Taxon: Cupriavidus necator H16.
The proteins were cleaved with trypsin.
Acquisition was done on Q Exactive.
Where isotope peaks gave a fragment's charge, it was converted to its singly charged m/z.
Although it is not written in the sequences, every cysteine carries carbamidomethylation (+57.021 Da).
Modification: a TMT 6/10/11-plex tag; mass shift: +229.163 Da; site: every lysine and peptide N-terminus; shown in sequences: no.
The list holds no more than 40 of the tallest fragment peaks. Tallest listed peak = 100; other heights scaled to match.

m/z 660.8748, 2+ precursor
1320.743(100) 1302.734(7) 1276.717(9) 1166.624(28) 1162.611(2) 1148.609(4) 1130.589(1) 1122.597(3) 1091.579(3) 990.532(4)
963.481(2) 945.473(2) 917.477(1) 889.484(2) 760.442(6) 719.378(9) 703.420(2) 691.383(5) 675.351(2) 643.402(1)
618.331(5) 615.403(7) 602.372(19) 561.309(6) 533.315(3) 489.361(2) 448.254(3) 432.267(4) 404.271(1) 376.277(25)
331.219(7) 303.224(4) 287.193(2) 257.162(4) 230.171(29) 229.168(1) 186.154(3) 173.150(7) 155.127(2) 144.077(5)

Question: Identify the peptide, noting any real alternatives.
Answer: TTEGTPEK
Posterior probability: 99%
Other possibilities: nothing close

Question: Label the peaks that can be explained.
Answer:
1320.74: p
230.17: intact tag
376.28: y(1)
602.37: y(3)
719.38: b(5)
331.22: b(1)
760.44: y(5)
561.31: b(3)
618.33: b(4)
691.38: a(5)
990.53: y(7)
303.22: a(1)
432.27: b(2)
533.32: a(3)
945.47: b(7)
703.42: y(4)
889.48: y(6)
404.27: a(2)
917.48: a(7)

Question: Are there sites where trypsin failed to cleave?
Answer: Missed cleavages: none.